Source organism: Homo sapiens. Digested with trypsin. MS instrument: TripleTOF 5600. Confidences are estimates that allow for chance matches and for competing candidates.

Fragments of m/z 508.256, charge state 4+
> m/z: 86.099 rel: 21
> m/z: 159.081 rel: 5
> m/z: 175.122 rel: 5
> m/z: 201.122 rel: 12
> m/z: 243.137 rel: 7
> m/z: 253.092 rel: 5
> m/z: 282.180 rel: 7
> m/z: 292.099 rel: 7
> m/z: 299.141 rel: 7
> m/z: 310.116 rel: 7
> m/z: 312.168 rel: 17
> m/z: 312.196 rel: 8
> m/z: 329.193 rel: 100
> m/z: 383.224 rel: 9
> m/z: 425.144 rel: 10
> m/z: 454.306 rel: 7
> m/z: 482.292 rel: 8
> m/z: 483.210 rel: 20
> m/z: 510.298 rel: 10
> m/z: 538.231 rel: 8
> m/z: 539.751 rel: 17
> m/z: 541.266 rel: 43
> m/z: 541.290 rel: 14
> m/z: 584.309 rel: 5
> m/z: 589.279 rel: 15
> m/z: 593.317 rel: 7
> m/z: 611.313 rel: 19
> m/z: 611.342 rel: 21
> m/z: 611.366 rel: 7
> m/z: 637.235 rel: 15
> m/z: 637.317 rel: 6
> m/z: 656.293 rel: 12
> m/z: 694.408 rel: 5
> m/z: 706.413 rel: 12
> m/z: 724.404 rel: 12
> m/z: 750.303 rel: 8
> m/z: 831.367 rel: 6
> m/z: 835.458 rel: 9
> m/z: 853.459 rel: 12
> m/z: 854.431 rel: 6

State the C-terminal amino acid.
Arginine, symbol R.

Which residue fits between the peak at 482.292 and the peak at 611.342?
Peak-to-peak difference 129.050; matches glutamate (E), residue mass 129.043.

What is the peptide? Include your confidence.
#1 TPLAVELEVLDGHDPDPGR | 0.99

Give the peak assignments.
| m/z | ion |
|---|---|
| 175.122 | y1 |
| 329.193 | y3 |
| 541.266 | y5 |
| 656.293 | y6 |
| 483.210 | y9^2 |
| 539.751 | y10^2 |
| 589.279 | y11^2 |
| 611.313 | y17^3 |
| 312.196 | b3 |
| 383.224 | b4 |
| 482.292 | b5 |
| 611.342 | b6 |
| 853.459 | b8 |
| 312.168 | y3-NH3 |
| 706.413 | b7-H2O |
| 835.458 | b8-H2O |
| 253.092 | int HD |
| 282.180 | int PLA |
| 310.116 | int DGH |
| 425.144 | int DGHD |
| 86.099 | imm L/I |

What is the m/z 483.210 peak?
Identity of m/z 483.210: y9^2 - the last 9 residues (DGHDPDPGR), charge 2+.

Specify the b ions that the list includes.
b3, b4, b5, b6 and b8.

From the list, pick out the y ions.
y1, y3, y5, y6, y9, y10, y11 and y17.